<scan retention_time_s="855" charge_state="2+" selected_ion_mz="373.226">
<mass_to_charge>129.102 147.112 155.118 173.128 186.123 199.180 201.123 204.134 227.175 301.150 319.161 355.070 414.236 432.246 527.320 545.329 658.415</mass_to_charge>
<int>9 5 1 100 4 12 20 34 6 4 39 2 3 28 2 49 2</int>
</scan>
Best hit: SLIIDGK
How sure: 99%
Modifications: none | Calculated monoisotopic mass: 744.4382 Da
Annotation: 147.112 -> y1 | 204.134 -> y2 | 319.161 -> y3 | 432.246 -> y4 | 545.329 -> y5 | 658.415 -> y6 | 201.123 -> b2 | 129.102 -> y1-H2O | 186.123 -> y2-H2O | 301.150 -> y3-H2O | 414.236 -> y4-H2O | 527.320 -> y5-H2O | 173.128 -> a2 | 199.180 -> internal LI-CO | 227.175 -> internal LI

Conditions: Protease for the digest: trypsin.